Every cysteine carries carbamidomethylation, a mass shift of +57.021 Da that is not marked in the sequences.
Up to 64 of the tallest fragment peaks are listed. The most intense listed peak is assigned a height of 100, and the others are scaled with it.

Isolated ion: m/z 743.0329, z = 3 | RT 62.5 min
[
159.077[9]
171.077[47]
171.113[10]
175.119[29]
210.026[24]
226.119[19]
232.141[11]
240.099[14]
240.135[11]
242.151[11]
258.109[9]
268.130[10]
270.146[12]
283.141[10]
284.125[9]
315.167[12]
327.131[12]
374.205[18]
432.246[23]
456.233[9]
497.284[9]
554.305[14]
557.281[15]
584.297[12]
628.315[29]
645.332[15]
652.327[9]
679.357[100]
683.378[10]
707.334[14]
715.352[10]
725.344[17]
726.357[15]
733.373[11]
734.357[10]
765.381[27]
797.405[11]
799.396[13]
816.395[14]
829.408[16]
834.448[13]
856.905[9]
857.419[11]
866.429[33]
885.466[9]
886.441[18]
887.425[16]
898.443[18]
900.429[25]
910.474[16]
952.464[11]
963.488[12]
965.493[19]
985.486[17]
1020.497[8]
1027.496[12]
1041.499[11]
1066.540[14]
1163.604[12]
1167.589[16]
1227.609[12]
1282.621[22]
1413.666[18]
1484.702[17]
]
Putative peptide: ASVGLSDIAMDTTVTHATSHGR, probability 0.99
Molecular formula: C91H151N29O34S
Precursor error: +3.1 ppm
Explained intensity: 38%
Backbone bonds with an ion: 19 of 21
Protein's organism: Homo sapiens
Termini: one end was not made by the enzyme
Order taken from the database: A1-S2, S19-H20
Fragment annotation:
b2: 159.077
y1: 175.119
y2: 232.141
b3-H2O: 240.135
b4: 315.167
y4: 456.233
y5: 557.281
y11++: 584.297
y6: 628.315
y13++: 707.334
y7: 765.381
y15++: 799.396
y16++: 856.905
y8: 866.429
b18++: 886.441
y17++: 900.429
y9: 965.493
y19++: 985.486
y10: 1066.540
y11: 1167.589
y12: 1282.621
y13: 1413.666
y14: 1484.702

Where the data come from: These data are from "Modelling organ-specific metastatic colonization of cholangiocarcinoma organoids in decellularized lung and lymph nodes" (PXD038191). The sample comes from Homo sapiens. Sample details: material: decellularized lung tissue. Digestion of the proteins employed trypsin. Run on Orbitrap Fusion Lumos, fragmented with HCD.